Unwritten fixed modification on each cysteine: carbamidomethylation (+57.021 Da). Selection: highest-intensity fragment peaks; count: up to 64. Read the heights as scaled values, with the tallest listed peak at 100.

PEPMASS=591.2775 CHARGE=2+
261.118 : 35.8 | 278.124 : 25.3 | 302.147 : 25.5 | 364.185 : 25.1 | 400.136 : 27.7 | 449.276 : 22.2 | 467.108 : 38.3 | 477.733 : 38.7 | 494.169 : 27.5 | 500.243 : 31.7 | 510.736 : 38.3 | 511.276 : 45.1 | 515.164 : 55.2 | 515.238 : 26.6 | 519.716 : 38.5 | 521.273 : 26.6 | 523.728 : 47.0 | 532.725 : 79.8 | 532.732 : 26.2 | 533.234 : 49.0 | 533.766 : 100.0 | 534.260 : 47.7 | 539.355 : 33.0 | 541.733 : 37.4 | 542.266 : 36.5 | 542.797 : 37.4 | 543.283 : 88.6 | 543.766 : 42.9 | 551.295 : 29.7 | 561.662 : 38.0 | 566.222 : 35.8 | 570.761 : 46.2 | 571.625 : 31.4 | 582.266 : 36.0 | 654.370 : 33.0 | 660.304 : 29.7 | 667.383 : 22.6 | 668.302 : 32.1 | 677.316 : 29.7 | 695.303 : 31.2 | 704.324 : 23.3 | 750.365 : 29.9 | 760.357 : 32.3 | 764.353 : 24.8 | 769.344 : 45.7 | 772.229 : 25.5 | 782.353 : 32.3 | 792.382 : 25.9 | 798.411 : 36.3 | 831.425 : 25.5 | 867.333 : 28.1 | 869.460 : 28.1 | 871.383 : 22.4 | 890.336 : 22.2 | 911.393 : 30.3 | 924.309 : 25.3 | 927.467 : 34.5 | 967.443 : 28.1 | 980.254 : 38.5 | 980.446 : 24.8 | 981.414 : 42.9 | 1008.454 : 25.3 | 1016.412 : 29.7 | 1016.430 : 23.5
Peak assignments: y5 667.38; y7++ +Y[Phospho]R 533.77; b3 +DY[Phospho]R 515.16; precursor-H2O++ 582.27
Hits:
1) DY[Phospho]REIIHR, moderate

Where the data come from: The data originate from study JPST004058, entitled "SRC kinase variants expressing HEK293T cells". Sample: Homo sapiens. Conditions of this sample: strain: HEK293T; material: cell lysate; extract: TiO2 phosphopeptide enrichment. Digestion enzyme: trypsin.